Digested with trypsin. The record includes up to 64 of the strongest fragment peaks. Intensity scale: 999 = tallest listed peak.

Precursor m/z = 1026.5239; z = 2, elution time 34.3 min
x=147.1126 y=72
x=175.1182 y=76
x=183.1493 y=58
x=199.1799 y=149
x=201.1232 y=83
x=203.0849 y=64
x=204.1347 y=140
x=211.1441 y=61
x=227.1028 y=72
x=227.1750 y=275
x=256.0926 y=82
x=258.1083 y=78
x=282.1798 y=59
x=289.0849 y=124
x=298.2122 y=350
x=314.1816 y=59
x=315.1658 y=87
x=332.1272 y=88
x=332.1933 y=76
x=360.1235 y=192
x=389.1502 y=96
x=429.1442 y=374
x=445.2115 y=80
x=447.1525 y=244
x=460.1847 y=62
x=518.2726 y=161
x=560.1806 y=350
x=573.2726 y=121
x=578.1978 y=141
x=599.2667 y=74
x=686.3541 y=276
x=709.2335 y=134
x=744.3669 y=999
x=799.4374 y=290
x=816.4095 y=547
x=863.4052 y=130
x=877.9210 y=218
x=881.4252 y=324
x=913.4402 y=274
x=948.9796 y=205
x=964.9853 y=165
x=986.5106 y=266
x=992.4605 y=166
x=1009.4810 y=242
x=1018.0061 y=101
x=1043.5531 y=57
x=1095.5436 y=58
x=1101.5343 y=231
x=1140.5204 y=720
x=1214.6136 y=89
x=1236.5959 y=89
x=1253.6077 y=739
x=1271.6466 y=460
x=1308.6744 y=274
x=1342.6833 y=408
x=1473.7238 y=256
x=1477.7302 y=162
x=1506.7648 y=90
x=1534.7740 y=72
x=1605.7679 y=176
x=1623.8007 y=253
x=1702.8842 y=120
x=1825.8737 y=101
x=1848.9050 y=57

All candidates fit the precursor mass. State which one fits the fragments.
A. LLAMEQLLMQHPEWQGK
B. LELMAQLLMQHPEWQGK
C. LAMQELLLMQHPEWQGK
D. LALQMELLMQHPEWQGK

The answer is A.

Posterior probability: 99%
Fragment matches: [(147.1126, "y(1)"), (199.1799, "a(2)"), (203.0849, "int. AM"), (204.1347, "y(2)"), (227.1028, "int. PE"), (227.1750, "b(2)"), (258.1083, "int. EQ"), (298.2122, "b(3)"), (314.1816, "y(3)-H2O"), (315.1658, "y(3)-NH3"), (332.1272, "int. AME"), (332.1933, "y(3)"), (389.1502, "int. MEQ"), (445.2115, "int. LAME"), (460.1847, "int. AMEQ"), (518.2726, "y(4)"), (686.3541, "b(6)"), (744.3669, "y(6)"), (799.4374, "b(7)"), (877.9210, "y(14)(2+)"), (881.4252, "y(7)"), (913.4402, "y(15)(2+)"), (992.4605, "y(8)-NH3"), (1009.4810, "y(8)"), (1018.0061, "prec-NH3(2+)"), (1043.5531, "b(9)"), (1140.5204, "y(9)"), (1253.6077, "y(10)"), (1308.6744, "b(11)"), (1477.7302, "y(12)-NH3"), (1534.7740, "b(13)"), (1605.7679, "y(13)-H2O"), (1623.8007, "y(13)"), (1825.8737, "y(15)"), (1848.9050, "b(15)")]